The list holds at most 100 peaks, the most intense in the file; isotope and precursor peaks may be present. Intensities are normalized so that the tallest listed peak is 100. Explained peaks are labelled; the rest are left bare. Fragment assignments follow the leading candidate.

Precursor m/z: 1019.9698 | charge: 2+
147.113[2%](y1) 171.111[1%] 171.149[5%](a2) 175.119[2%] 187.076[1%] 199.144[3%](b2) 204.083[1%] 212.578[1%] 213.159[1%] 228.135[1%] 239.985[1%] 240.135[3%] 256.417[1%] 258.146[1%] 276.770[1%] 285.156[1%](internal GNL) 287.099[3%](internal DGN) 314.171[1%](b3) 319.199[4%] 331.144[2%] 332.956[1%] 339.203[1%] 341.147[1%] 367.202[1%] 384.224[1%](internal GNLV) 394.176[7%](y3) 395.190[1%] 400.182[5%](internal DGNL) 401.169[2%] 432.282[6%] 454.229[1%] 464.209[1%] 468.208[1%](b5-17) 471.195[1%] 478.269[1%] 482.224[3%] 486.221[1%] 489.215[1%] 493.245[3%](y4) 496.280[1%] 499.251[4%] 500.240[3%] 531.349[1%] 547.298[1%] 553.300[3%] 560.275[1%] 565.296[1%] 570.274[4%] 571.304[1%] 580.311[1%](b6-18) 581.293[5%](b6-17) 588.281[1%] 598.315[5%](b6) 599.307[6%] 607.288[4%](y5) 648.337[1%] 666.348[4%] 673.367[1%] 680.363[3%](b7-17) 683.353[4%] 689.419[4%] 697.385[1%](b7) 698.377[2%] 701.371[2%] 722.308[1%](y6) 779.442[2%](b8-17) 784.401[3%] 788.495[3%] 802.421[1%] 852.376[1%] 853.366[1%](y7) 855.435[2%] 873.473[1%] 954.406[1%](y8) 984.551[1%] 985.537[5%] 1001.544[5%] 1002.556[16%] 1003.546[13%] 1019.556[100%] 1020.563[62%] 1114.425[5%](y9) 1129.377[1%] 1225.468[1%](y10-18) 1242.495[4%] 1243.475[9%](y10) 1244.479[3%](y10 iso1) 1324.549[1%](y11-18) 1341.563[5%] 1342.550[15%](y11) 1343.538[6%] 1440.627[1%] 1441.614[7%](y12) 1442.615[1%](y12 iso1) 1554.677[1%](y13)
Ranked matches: {"VVDGNLVVEC[Carbamidomethyl]TMN[Deamidated]NVSC[Carbamidomethyl]K": "95%"}
Modified residues: carbamidomethylation on C10, deamidation on N13 and carbamidomethylation on C17
Chemical formula: C82H139N23O31S3
Monoisotopic mass: 2037.9169 Da
Precursor error: +4.0 ppm
Intensity explained: 24%
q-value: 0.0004
From protein: Fatty acid binding protein 4 (LOC100223994, H0ZN48)
Observed mass: 2037.925 Da

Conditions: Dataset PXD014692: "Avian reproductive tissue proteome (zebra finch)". Biological source: Taeniopygia guttata. The study characterises the germline-restricted chromosome (GRC) of the zebra finch and tests whether GRC-linked gene paralogs are translated. Testes from seven males and ovaries from two females were analysed by gel-fractionated shotgun proteomics, searching for peptides specific to GRC-linked versus autosomal paralogs. Experimental condition: run type: fraction series; extract: RIPA buffer protein extract, SDS-PAGE in-gel tryptic digest. Enzymatic digestion was performed using trypsin. Fragmentation was carried out by HCD, with Q Exactive as the instrument.